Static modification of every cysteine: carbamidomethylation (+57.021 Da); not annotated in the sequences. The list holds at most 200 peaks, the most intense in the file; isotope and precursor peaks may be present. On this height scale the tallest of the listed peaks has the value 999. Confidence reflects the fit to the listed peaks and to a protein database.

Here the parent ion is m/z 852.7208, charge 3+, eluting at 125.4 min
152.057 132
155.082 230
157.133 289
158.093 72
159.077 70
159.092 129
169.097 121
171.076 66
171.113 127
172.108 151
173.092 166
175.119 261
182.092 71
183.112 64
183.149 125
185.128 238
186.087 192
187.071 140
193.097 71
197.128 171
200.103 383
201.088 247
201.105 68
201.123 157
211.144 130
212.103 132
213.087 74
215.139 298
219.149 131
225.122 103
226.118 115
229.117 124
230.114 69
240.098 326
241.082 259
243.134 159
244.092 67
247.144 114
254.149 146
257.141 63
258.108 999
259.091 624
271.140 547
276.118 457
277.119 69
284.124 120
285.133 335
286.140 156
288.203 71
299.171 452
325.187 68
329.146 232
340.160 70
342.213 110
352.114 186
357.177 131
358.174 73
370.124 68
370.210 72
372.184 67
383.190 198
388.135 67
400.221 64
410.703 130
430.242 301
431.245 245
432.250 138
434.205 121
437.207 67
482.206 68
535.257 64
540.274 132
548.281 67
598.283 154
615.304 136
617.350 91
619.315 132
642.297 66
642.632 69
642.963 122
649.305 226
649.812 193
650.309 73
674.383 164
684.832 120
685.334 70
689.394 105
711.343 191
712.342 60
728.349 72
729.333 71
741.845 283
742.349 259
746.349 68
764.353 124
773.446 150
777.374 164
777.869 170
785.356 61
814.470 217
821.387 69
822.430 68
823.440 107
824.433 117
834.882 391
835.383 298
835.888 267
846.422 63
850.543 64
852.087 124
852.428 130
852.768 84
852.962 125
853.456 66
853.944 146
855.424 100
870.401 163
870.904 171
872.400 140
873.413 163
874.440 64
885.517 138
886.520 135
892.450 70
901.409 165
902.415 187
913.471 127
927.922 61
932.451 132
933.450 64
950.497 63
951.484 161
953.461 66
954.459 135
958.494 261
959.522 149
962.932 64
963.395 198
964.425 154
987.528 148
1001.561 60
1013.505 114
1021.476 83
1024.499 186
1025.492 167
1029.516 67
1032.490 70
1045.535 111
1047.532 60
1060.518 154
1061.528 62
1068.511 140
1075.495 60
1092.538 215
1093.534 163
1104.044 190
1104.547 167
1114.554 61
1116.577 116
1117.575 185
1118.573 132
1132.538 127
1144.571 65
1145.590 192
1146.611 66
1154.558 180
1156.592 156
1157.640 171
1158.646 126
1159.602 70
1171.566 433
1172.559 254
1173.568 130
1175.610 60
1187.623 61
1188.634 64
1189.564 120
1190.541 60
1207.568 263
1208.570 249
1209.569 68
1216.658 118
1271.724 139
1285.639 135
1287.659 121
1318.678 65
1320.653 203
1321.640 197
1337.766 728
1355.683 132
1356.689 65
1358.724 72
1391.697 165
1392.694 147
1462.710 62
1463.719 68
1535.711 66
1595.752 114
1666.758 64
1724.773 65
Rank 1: QAVTSAGMGCMAALDAERFLAEQE (confidence 0.90)
Modified residues: only the fixed ones
Molecular formula: C105H170N30O38S3
Intensity explained: 23%
Cleavages seen: 14 of 23
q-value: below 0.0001
Source protein: Thioredoxin reductase (trxB, Q5LUZ9)
Residues: 290-313
Fragment ions: 172.108 is a2 | 182.092 is b2-H2O | 200.103 is b2 | 201.105 is b2 isotope | 258.108 is y2-H2O | 259.091 is y2-NH3 | 276.118 is y2 | 277.119 is y2 isotope | 299.171 is b3 | 329.146 is int AEQ | 383.190 is b4-NH3 | 388.135 is y3-NH3 | 400.221 is b4 | 540.274 is b6-H2O | 598.283 is b7-NH3 | 615.304 is b7 | 728.349 is b8-H2O | 729.333 is b8-NH3 | 746.349 is b8 | 785.356 is b9-H2O | 874.440 is y7-H2O | 892.450 is y7 | 962.932 is y17-NH3^2+ | 963.395 is b10 | 1021.476 is y8 | 1032.490 is b20-NH3^2+ | 1075.495 is y9-NH3 | 1092.538 is y9 | 1093.534 is y9 isotope | 1189.564 is y10-H2O | 1190.541 is y10-NH3 | 1207.568 is y10 | 1208.570 is y10 isotope | 1209.569 is y10 2nd isotope | 1320.653 is y11 | 1391.697 is y12 | 1392.694 is y12 isotope | 1462.710 is y13 | 1463.719 is y13 isotope

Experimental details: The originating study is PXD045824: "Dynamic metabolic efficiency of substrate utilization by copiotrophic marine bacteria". Species in the dataset: Alteromonas macleodii and Ruegeria pomeroyi DSS-3. Protein extracts, tryptic digest; trap and C18 Reprosil-Gold nanoLC column, 190 min formic acid/acetonitrile gradient; Orbitrap Fusion, orbitrap MS1 at 240000 resolution, data-dependent ion-trap MS/MS, label-free. Recorded for this sample: strain: DSS-3; material: cells; medium: glucose + acetate. Peptides were generated by digestion with trypsin. The instrument was Orbitrap Fusion.